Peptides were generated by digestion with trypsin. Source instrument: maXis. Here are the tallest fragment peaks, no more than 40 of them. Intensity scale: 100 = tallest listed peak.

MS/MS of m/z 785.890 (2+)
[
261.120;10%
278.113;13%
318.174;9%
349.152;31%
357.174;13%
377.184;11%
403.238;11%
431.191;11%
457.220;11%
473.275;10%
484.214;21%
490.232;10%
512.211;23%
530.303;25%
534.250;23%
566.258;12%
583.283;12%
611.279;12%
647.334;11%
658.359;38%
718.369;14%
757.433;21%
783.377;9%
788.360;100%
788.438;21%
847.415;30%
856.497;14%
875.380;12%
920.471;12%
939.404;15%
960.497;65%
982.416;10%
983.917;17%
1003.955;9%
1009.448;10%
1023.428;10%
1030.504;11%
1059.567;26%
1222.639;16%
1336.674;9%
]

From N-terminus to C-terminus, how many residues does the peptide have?
Its length is 14 residues.

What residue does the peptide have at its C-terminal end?
It is lysine (K).

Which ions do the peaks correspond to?
318.174 y3+ +NGK; 534.250 y5+ +SE; 647.334 y6+ +L; 718.369 y7+ +A; 847.415 y8+ +E; 960.497 y9+ +L; 1059.567 y10+ +V; 1222.639 y11+ +Y; 1336.674 y12+ +N; 349.152 b3+ +AYN; 512.211 b4+ +Y; 611.279 b5+ +V; 583.283 a5+; 377.184 int NYV

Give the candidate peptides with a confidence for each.
AYNYVLEALSENGK
ID confidence: almost certain, 99%
Next best: none found

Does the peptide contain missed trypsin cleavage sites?
It has none.

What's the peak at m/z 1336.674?
The m/z 1336.674 peak is y12+, meaning the last 12 residues (NYVLEALSENGK), charge 1+.